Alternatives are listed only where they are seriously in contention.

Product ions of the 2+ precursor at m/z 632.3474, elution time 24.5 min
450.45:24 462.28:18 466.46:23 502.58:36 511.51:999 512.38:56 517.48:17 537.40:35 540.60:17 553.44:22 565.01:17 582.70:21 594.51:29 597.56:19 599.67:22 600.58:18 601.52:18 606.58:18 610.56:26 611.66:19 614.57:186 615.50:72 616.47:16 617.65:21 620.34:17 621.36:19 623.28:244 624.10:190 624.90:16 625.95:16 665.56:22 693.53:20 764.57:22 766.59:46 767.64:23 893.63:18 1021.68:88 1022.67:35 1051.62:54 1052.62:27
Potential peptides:
- EIPSATQSPISK[Label:13C(6)] (confidence 98%)
Molecular formula: C48[13C]6H92N14O20
Intensity explained: 58%
Protein match: Myb-binding protein 1A (MYBBP1A, Q9BQG0)
Position in protein: 1156-1167
Protein's organism: Homo sapiens
Order taken from the database: E1-I2, P3-A5, P9-K12
Peak labels:
y4	450.45
y10²⁺	511.51
y5	537.40
prec-H2O²⁺	623.28
y6	665.56
y7	766.59
y7 iso1	767.64
y10	1021.68
y10 iso1	1022.67

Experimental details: The specimen is from Homo sapiens. Experimental condition: strain: HCT116; material: cells; treatment: anti-FLAG immunoprecipitation (iChIP of p16INK4A locus). Proteins were subjected to digestion with trypsin. Acquired on LTQ Orbitrap Velos with CID. Fragment m/z values are accurate only to about 0.5.